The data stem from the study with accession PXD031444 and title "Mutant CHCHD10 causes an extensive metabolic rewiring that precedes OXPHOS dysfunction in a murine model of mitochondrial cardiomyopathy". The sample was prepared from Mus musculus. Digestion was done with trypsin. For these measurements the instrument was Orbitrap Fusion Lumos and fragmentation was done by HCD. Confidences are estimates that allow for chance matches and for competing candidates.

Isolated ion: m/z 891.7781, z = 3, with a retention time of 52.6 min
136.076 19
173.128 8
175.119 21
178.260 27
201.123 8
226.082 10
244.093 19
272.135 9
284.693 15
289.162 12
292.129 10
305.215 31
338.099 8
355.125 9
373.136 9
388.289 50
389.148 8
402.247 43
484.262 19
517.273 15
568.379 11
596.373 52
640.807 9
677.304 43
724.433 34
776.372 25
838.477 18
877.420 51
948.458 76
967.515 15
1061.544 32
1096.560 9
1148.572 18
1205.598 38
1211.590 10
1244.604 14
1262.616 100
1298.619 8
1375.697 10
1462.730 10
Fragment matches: 136.076: imm(Y), 173.128: internal SL-CO, 175.119: y1, 201.123: internal SL, 226.082: internal NE-H2O, 244.093: internal NE, 272.135: y2-NH3, 289.162: y2, 292.129: internal YQ, 305.215: intact tag, 355.125: internal NEE-H2O, 373.136: internal NEE, 389.148: internal C(+57.02)DI, 402.247: y3, 484.262: b5 2+, 517.273: y4, 568.379: a2, 596.373: b2, 640.807: b8-H2O 2+, 677.304: y5, 724.433: b3, 776.372: y6, 838.477: b4, 877.420: y7, 948.458: y8, 967.515: b5, 1061.544: y9, 1096.560: b6, 1148.572: y10, 1205.598: y11, 1211.590: b7, 1244.604: y12-H2O, 1262.616: y12, 1298.619: b8, 1375.697: y13, 1462.730: y14
Suggested sequence: K(+304.21)YQNEEDSLGGSLATVC(+57.02)DINR 98%
Theoretical neutral mass: 2672.3036 Da
Source protein: 2-methoxy-6-polyprenyl-1,4-benzoquinol methylase, mitochondrial (Coq5, Q9CXI0)
Residues: 154-174
Protein's organism: Mus musculus
Neutral mass: 2672.312 Da
Order taken from the database: K1-Y2